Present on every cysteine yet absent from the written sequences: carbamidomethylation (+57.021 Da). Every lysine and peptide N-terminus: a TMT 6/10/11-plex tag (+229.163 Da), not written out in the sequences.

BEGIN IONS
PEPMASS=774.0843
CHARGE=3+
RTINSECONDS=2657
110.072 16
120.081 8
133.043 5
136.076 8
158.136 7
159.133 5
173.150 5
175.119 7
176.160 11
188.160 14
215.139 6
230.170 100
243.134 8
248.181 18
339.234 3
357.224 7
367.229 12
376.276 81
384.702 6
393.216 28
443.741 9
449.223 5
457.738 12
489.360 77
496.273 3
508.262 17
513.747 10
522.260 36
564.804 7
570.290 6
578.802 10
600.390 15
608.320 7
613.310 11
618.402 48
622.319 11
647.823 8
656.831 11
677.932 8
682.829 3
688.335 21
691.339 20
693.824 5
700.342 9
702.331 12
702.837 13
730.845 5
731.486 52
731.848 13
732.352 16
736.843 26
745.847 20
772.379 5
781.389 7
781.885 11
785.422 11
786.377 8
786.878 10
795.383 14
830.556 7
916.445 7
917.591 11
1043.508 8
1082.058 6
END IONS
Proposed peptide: HFRDEELSCSVLELK
How sure: 0.99
Theoretical neutral mass: 2319.2299 Da
Intensity explained: 73%
Backbone bonds with an ion: 12 of 14
Precursor neutral mass: 2319.231 Da
Stretches of unproven order: F2-D4
What each peak is: H immonium at 110.072 | F immonium at 120.081 | C(cam) immonium at 133.043 | EL-CO internal at 215.139 | tag ion at 230.170 | EL internal at 243.134 | a1 at 339.234 | b1 at 367.229 | y1 at 376.276 | b4-NH3++ at 384.702 | b4++ at 393.216 | b5-NH3++ at 449.223 | b5++ at 457.738 | y2 at 489.360 | b6-NH3++ at 513.747 | b6++ at 522.260 | b7-NH3++ at 570.290 | b7++ at 578.802 | y3-H2O at 600.390 | b8-H2O++ at 613.310 | y3 at 618.402 | b8++ at 622.319 | b9-NH3++ at 693.824 | b9++ at 702.331 | b9++ isotope at 702.837 | y4 at 731.486 | b10-H2O++ at 736.843 | b10++ at 745.847 | b4 at 785.422 | b11-H2O++ at 786.377 | b11-H2O++ isotope at 786.878 | b11++ at 795.383 | y5 at 830.556 | b13++ at 916.445 | y6 at 917.591 | b6 at 1043.508

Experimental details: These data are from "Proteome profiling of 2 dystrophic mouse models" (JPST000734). Sample from Mus musculus. Sample details: strain: C57BL/6 background; material: tibialis anterior muscle; health: mixed: healthy and Duchenne muscular dystrophy models; multiplexed genotypes: wild type, mdx, mdx52 (3 mice each); fraction: IEF fraction 72. The digest was prepared with trypsin. Mass spectrometer: Q Exactive. Fragmentation method: HCD.